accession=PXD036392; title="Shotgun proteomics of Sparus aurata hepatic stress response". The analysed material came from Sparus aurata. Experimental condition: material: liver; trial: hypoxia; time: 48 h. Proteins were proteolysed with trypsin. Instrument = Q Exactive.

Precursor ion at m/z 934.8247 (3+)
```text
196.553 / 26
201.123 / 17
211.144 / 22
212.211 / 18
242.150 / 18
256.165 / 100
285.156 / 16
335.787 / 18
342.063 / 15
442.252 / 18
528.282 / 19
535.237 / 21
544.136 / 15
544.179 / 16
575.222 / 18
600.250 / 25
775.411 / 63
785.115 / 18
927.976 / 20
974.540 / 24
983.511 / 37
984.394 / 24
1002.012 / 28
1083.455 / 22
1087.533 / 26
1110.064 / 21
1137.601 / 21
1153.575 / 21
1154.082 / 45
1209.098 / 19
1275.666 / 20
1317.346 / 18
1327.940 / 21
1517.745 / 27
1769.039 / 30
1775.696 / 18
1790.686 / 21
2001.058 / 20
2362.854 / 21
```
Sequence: IAALQSFAEQLIGADHYAKPEIFNR
Match confidence: fairly high
Chemical formula: C128H196N34O37
Theoretical neutral mass: 2801.4501 Da
Explained intensity: 39%
Bonds covered: 7 of 24
From protein: Spectrin alpha chain, non-erythrocytic 1 (SPTAN1, A0A671Y1K4)
Residues: 1526-1550
Organism: Sparus aurata
Observed mass: 2801.452 Da
Peak identities: y6 (775.41); y8 +AK (974.54); y9 +Y (1137.60); y13 (1517.75); y19^2+ (1110.06); y20^2+ +S (1153.58); b3 +IAA (256.17); y16-NH3^2+ (927.98); y21-NH3^2+ (1209.10); internal-IGA (242.15); y20^2+ isotope (1154.08)